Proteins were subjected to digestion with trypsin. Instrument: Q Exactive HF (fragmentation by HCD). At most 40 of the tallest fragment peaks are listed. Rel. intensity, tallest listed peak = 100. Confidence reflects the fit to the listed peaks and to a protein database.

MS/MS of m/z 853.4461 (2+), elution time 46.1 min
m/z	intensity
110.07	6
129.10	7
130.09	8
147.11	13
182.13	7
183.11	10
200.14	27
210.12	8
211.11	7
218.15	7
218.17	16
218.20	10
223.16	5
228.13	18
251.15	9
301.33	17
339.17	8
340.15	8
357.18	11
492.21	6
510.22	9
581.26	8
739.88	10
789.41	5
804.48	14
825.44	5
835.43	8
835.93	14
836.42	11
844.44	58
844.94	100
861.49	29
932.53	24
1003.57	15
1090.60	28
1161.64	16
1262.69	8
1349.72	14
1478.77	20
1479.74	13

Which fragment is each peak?
- 147.11: y1 +K
- 804.48: y7
- 861.49: y8 +G
- 932.53: y9 +A
- 1003.57: y10 +A
- 1090.60: y11 +S
- 1161.64: y12 +A
- 1262.69: y13 +T
- 1349.72: y14 +S
- 1478.77: y15 +E
- 739.88: y15++
- 789.41: y16++ +V
- 228.13: b2 +QV
- 357.18: b3 +E
- 129.10: y1-H2O
- 130.09: y1-NH3
- 210.12: b2-H2O
- 211.11: b2-NH3
- 339.17: b3-H2O
- 340.15: b3-NH3
- 200.14: a2
- 844.44: prec-H2O++
- 844.94: prec-NH3++

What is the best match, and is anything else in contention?
#1 QVESTASAAGPSRFGLK: 99%

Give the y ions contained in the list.
y1, y7, y8, y9, y10, y11, y12, y13, y14, y15 and y16.

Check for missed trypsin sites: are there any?
1 skipped, after R13.

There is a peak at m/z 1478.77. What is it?
The signal at m/z 1478.77 is annotated y15: the last 15 residues (ESTASAAGPSRFGLK), charge 1+.